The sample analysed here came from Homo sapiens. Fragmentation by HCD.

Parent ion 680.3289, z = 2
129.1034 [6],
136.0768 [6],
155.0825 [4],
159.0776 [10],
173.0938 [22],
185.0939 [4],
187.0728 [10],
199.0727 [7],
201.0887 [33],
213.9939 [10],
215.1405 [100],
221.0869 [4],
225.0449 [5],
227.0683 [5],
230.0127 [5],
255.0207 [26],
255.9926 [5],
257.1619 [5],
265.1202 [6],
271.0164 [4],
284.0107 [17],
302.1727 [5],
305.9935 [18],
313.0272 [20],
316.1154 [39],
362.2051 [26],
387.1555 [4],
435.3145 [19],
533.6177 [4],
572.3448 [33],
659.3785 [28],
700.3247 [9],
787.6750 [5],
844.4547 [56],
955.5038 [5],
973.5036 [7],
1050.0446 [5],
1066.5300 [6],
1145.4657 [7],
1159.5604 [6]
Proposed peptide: AEDAEGQSPLSQK
Chance of being right: 99%
PTMs: none; Molecular formula: C55H90N16O24; Matched intensity: 49%; Backbone bonds with an ion: 7 of 12; Neutral mass: 1358.643 Da; Residues whose order the peaks leave open: A1-E2, G6-Q7, P9-L10, S11-K13
Interpreted peaks: 129.1034 y1-H2O+, 159.0776 int(DA-CO), 173.0938 a2+, 185.0939 int(SP), 187.0728 int(DA), 201.0887 b2+, 257.1619 y2-H2O+, 316.1154 b3+, 362.2051 y3+, 387.1555 b4+, 572.3448 y5+, 659.3785 y6+, 844.4547 y8+, 955.5038 y9-H2O+, 973.5036 y9+, 1159.5604 y11+